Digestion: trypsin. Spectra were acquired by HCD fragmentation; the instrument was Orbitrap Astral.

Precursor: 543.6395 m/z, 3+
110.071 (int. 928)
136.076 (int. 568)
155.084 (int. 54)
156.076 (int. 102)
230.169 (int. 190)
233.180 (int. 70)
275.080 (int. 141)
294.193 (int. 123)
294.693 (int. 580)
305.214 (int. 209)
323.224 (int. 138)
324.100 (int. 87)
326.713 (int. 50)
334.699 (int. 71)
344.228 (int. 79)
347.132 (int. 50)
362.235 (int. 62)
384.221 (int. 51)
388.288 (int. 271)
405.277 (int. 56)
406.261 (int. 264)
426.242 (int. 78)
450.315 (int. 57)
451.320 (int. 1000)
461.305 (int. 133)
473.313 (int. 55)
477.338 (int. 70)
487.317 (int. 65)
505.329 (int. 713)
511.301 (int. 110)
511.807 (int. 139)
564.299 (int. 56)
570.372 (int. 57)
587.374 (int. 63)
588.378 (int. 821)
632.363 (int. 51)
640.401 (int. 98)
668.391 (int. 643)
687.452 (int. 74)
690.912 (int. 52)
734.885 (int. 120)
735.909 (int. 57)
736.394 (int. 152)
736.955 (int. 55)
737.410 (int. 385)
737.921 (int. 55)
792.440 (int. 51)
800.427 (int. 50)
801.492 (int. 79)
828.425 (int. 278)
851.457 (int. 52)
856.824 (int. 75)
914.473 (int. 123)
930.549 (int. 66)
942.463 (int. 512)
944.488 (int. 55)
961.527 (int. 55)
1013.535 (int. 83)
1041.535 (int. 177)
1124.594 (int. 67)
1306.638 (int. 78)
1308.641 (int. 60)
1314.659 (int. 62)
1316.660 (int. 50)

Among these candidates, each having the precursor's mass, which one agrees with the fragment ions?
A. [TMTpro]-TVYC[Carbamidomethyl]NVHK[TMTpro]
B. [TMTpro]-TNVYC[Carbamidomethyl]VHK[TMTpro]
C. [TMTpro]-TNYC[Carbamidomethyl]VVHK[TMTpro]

A, i.e. [TMTpro]-TVYC[Carbamidomethyl]NVHK[TMTpro]. The b and y ions that match come to 14 for A, 8 for B and 8 for C.

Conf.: confident
Ion assignments:
110.071 H immonium
136.076 Y immonium
275.080 int. C[Carbamidomethyl]N
294.693 y(2)++
305.214 intact tag
324.100 int. YC[Carbamidomethyl]
344.228 y(3)++
406.261 b(1)
451.320 y(1)
477.338 a(2)
487.317 b(2)-H2O
505.329 b(2)
570.372 y(2)-H2O
588.378 y(2)
640.401 a(3)
668.391 b(3)
687.452 y(3)
800.427 a(4)
801.492 y(4)
828.425 b(4)
914.473 a(5)
942.463 b(5)
944.488 y(5)-NH3
961.527 y(5)
1013.535 a(6)
1041.535 b(6)
1124.594 y(6)